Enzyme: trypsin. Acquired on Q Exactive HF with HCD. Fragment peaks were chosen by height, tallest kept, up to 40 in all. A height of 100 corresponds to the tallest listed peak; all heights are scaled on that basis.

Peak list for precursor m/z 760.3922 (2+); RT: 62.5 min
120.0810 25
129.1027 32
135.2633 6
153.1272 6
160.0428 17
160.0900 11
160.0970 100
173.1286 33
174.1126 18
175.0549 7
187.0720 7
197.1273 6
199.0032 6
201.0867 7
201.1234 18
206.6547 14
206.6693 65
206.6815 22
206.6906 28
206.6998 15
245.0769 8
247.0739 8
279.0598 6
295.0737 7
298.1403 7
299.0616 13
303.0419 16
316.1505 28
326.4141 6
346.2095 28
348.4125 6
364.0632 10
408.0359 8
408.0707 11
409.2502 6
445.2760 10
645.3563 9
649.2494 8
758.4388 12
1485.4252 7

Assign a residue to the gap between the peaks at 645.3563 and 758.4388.
Gap 113.0825: leucine or isoleucine (L/I), residue mass 113.0841.

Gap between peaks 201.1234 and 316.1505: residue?
It works out to 115.0271, which fits aspartate (D) (residue mass 115.0269).

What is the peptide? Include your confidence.
SLDMDSIIAEVKAQ, confident, 99%

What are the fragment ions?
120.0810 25 unassigned
129.1027 32 unassigned
135.2633 6 unassigned
153.1272 6 unassigned
160.0428 17 unassigned
160.0900 11 unassigned
160.0970 100 unassigned
173.1286 33 a2
174.1126 18 unassigned
175.0549 7 unassigned
187.0720 7 unassigned
197.1273 6 unassigned
199.0032 6 unassigned
201.0867 7 y2-NH3
201.1234 18 b2
206.6547 14 unassigned
206.6693 65 unassigned
206.6815 22 unassigned
206.6906 28 unassigned
206.6998 15 unassigned
245.0769 8 unassigned
247.0739 8 unassigned
279.0598 6 unassigned
295.0737 7 unassigned
298.1403 7 b3-H2O
299.0616 13 unassigned
303.0419 16 unassigned
316.1505 28 b3
326.4141 6 unassigned
346.2095 28 y3
348.4125 6 unassigned
364.0632 10 unassigned
408.0359 8 unassigned
408.0707 11 unassigned
409.2502 6 unassigned
445.2760 10 y4
645.3563 9 y6
649.2494 8 b6
758.4388 12 y7
1485.4252 7 unassigned

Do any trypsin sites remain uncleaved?
1, located after K12.

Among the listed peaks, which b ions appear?
b2, b3 and b6.

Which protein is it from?
Keratin, type II cytoskeletal 8 (KRT8, P05787), residues 253 to 266.